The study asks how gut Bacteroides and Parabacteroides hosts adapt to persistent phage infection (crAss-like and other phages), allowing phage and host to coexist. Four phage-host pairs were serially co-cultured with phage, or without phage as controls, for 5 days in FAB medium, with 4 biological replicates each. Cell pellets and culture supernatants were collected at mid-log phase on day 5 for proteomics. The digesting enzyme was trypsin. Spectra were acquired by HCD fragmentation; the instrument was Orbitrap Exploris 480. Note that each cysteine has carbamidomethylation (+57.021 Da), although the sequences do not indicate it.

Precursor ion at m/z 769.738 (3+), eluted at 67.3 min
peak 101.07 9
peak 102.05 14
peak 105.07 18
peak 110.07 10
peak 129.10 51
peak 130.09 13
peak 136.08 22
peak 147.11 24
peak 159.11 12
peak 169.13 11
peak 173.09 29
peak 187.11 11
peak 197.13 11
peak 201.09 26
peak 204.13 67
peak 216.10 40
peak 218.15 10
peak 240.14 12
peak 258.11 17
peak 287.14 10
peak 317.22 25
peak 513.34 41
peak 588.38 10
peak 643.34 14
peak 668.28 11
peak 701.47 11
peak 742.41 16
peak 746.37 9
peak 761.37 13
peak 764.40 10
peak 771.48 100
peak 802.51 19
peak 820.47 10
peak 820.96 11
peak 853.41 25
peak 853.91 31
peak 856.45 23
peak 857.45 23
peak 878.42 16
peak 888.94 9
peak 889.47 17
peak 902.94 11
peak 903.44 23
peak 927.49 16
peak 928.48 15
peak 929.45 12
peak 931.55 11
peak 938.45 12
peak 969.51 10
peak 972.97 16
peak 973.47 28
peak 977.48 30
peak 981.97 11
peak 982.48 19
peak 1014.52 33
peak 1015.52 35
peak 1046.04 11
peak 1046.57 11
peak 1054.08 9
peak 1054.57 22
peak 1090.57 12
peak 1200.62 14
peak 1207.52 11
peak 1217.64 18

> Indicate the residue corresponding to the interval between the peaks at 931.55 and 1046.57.
Observed difference: 115.02. Matching residue: aspartate (D). Residue mass: 115.03.

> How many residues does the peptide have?
21 residues in total.

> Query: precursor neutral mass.
A neutral mass of 2306.192 Da follows from (m/z − 1.00728) × 3.

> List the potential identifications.
AEGICHPIVLGNDETIEKLAK - firm, 99%

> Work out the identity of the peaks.
147.11 is y1; 218.15 is y2; 588.38 is y5; 701.47 is y6; 802.51 is y7; 931.55 is y8; 1046.57 is y9; 1217.64 is y11; 820.47 is y15 2+; 1054.08 is y19 2+; 201.09 is b2; 258.11 is b3; 668.28 is b6; 878.42 is b8; 977.48 is b9; 1090.57 is b10; 129.10 is y1-H2O; 130.09 is y1-NH3; 1200.62 is y11-NH3; 173.09 is a2; 102.05 is imm(E); 110.07 is imm(H)
Likely co-fragmented peptide: SQAEKVGDNYDKIEQVASVSANNDPVIGK (4+), giving 204.13 is y2; 216.10 is b2; 287.14 is b3; 317.22 is y3; 513.34 is y5; 643.34 is b6; 742.41 is y7; 856.45 is y8; 927.49 is y9; 1014.52 is y10; 1207.52 is b11